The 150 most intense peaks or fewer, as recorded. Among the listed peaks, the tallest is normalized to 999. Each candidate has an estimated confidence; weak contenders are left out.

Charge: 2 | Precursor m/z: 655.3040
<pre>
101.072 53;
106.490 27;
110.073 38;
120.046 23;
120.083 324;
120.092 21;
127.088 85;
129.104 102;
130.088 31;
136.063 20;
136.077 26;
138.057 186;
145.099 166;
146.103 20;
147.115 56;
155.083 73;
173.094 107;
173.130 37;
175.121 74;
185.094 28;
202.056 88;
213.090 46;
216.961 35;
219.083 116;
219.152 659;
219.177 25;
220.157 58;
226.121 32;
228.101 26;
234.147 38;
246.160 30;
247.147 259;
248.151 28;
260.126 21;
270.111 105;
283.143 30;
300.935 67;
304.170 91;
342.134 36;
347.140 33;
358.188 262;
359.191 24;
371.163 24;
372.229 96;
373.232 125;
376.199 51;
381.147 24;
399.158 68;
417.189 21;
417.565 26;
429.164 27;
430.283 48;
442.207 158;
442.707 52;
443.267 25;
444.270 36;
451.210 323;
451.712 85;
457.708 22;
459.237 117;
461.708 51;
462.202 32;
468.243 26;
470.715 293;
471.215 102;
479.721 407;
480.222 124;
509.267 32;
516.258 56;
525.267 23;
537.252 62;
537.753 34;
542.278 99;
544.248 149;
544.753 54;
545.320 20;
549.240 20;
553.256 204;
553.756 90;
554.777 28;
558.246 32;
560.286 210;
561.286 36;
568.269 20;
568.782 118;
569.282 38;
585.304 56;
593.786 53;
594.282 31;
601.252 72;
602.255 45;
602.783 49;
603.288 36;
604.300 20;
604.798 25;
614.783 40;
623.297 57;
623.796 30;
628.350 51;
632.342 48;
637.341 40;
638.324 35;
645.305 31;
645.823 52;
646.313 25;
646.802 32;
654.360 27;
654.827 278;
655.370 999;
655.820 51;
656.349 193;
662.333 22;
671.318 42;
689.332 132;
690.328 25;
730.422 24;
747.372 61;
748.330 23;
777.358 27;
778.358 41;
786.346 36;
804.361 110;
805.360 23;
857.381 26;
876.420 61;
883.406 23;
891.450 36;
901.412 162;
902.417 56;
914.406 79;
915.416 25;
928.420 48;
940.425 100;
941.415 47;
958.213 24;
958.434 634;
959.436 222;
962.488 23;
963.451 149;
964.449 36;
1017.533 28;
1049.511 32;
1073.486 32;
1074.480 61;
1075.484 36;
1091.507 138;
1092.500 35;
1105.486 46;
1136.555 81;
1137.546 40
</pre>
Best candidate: AM[Oxidation]QSEDSDALAR, probability 0.85
PTMs: oxidation on M2
Chemical formula: C50H84N16O23S
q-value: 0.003
Order not fixed by the main ion series: A1-M2, S7-D8, A9-L10
Ions assigned: imm. Q 101.072, b2-CH4SO+ 155.083, y1+ 175.121, b2+ 219.083, y2+ 246.160, b3-CH4SO+ 283.143, b3+ 347.140, y4+ 430.283, y10-H2O++ 537.252, y10-H2O++ M+1 537.753, parent-CH4SO++ 623.297, parent-CH4SO++ M+1 623.796, y6+ 632.342, y7+ 747.372, y8+ 876.420, y9+ 963.451, y9+ M+1 964.449, y10-NH3+ 1074.480, y10-NH3+ M+1 1075.484, y10+ 1091.507

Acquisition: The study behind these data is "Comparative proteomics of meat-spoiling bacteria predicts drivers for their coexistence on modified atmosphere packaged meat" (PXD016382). Experimental condition: material: bacterial cells; medium: meat simulation medium; time: exponential growth phase. Proteolytic enzyme: trypsin. The spectra come from Q Exactive HF-X, and fragmentation was by HCD.